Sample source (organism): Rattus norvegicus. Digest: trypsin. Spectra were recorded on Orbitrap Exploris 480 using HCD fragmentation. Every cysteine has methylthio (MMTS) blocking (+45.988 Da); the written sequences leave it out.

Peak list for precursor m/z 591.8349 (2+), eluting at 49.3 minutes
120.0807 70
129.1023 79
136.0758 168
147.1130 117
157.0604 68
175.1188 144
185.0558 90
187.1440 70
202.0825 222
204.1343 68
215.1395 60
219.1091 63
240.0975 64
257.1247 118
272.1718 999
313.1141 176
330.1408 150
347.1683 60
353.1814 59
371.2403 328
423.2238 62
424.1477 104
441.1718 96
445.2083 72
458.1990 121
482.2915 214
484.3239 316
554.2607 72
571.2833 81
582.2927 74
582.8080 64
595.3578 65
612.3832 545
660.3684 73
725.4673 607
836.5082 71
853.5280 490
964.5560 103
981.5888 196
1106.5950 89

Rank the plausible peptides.
SNQQLQLVPR
Assignment confidence: 0.99

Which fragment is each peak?
y1 (175.12), b2-NH3 (185.06), b2 (202.08), internal QQ (257.12), y2 (272.17), b3-NH3 (313.11), b3 (330.14), y3 (371.24), b4-NH3 (441.17), b4 (458.20), y4 (484.32), b5-NH3 (554.26), b5 (571.28), y5-NH3 (595.36), y5 (612.38), y6 (725.47), y7 (853.53), y8-NH3 (964.56), y8 (981.59)

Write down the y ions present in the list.
y1, y2, y3, y4, y5, y6, y7 and y8.